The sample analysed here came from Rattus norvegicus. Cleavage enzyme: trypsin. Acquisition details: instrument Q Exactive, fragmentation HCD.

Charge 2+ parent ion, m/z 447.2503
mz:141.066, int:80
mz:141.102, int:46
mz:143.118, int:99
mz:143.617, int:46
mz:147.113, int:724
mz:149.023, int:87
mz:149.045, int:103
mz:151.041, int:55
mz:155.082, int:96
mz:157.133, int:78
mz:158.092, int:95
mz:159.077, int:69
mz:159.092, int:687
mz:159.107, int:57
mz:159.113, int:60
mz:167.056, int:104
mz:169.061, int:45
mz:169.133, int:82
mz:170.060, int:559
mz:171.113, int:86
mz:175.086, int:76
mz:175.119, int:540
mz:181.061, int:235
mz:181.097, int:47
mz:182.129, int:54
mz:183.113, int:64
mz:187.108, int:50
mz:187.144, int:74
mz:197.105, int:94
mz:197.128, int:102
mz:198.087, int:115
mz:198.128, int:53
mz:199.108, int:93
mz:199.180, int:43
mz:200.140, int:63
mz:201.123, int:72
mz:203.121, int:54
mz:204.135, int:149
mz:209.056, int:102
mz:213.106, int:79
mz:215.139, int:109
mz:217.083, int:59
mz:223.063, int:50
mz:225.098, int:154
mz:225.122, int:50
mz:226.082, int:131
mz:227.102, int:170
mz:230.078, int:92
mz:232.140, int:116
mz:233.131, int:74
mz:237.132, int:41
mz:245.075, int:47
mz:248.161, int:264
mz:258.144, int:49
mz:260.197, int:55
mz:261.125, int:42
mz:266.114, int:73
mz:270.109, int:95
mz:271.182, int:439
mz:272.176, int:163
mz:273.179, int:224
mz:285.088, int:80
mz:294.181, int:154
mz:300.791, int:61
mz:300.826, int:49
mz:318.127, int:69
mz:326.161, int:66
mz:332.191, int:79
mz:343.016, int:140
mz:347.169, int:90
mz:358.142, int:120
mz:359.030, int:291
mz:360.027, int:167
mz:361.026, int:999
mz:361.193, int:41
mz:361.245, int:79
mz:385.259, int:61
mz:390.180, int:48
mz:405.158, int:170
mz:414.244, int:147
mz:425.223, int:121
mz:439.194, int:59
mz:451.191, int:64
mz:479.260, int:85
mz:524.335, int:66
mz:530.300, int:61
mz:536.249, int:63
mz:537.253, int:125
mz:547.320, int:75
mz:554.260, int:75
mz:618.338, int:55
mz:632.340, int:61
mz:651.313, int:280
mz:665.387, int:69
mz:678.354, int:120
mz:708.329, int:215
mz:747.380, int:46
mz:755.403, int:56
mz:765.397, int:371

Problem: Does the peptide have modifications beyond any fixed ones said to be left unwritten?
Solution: No.

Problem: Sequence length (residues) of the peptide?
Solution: 7 residues.

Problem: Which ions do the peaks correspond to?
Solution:
y1 147.113
imm W 159.092
y6 765.397
y2 248.161
int SMW 405.158
y5 678.354
b2-NH3 199.108
b3 347.169
y3 361.245
y4 547.320
y4-NH3 530.300
b6 747.380

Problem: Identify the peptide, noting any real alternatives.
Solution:
* KSMWITK (0.99)

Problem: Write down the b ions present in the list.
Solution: b3 and b6.

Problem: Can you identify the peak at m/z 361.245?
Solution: The ion observed at m/z 361.245 is y3. It represents the last 3 residues (ITK), charge 1+.